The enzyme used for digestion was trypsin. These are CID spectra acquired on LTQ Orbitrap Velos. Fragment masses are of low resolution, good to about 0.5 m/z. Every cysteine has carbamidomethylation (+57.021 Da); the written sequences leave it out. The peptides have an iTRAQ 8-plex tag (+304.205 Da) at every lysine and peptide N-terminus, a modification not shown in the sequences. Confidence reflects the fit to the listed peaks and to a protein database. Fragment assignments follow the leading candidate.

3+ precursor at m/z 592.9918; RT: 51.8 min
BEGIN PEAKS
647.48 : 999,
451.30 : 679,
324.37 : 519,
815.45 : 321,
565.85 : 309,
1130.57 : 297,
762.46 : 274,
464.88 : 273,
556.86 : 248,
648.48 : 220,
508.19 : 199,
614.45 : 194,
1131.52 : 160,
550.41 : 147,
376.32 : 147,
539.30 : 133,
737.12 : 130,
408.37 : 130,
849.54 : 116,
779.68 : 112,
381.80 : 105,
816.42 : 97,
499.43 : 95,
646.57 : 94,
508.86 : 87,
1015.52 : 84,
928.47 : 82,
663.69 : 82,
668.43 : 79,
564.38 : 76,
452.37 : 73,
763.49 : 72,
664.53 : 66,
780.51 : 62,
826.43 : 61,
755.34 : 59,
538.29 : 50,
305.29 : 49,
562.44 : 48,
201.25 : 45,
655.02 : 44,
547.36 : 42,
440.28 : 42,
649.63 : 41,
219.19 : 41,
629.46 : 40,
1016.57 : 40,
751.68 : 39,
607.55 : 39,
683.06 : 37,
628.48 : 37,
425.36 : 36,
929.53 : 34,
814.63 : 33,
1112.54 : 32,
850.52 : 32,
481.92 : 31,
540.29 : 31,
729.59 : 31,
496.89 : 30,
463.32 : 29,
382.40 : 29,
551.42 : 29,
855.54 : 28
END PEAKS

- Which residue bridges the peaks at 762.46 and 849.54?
  The peaks are 87.08 apart, matching serine (S) with residue mass 87.03.

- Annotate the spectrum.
  451.30 y1; 550.41 y2; 647.48 y3; 324.37 y3++; 762.46 y4; 381.80 y4++; 849.54 y5; 425.36 y5++; 481.92 y6++; 376.32 b1; 539.30 b2; 668.43 b3; 815.45 b4; 408.37 b4++; 928.47 b5; 464.88 b5++; 1015.52 b6; 508.19 b6++; 1130.57 b7; 565.85 b7++; 614.45 b8++; 663.69 b9++; 629.46 y3-H2O; 499.43 b6-H2O++; 1112.54 b7-H2O; 556.86 b7-H2O++; 452.37 y1 iso1; 540.29 b2 iso1; 551.42 y2 iso1; 648.48 y3 iso1; 763.49 y4 iso1; 816.42 b4 iso1; 850.52 y5 iso1; 929.53 b5 iso1; 1016.57 b6 iso1; 1131.52 b7 iso1

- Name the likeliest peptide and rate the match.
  {"AYEM(ox)LSDPVK": "99%"}

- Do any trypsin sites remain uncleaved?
  Missed sites: 0.

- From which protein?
  DnaJ homolog subfamily C member 2 (Dnajc2, Q7TQ20, Rattus norvegicus), residues 144 to 153 (not unique: other genes encoding it, 1).

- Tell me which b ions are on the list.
  b1, b2, b3, b4, b5, b6, b7, b8 and b9.

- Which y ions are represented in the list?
  y1, y2, y3, y4, y5 and y6.